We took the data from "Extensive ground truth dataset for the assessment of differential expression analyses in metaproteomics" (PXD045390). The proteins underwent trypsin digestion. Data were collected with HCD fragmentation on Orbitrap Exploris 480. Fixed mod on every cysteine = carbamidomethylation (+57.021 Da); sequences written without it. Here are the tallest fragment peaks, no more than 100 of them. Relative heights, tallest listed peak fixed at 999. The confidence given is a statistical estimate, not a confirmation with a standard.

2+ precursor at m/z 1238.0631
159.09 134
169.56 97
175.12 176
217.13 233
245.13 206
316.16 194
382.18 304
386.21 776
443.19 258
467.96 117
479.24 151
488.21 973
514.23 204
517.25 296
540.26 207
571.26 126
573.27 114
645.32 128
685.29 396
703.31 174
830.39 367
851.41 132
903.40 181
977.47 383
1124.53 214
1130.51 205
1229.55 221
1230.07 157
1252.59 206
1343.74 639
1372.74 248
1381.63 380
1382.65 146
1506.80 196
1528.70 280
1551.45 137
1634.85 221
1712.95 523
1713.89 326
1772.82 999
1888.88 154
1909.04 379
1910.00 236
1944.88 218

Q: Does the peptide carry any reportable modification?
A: None to report.

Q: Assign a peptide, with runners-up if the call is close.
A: QSPFAGDPFFEQFFGQQMPNR
Match confidence: very high
Alternative assignments: none

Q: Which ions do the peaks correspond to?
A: y14 1772.82 | PFAGD internal 488.21 | y3 386.21 | b7-H2O 685.29 | y8 977.47 | y11 1381.63 | y7 830.39 | y4 517.25 | y12 1528.70 | b4-NH3 443.19 | PF-CO internal 217.13 | prec-NH3^2+ 1229.55 | y16 1944.88 | y9 1124.53 | y10 1252.59 | PF internal 245.13 | y19^2+ 1130.51 | b5-NH3 514.23 | PFA internal 316.16 | y1 175.12 | b7 703.31 | y5 645.32 | b6-NH3 571.26

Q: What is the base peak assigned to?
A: m/z 1772.82 corresponds to y14, i.e. the last 14 residues (PFFEQFFGQQMPNR), charge 1+.

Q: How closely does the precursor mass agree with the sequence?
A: Taking 1238.0630 as the calculated m/z, the error equals +0.1 ppm.

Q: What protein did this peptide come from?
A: Protease DegQ (degQ, Q1MIA9, Rhizobium johnstonii), residues 65 to 85; it is shared, with other genes numbering 17.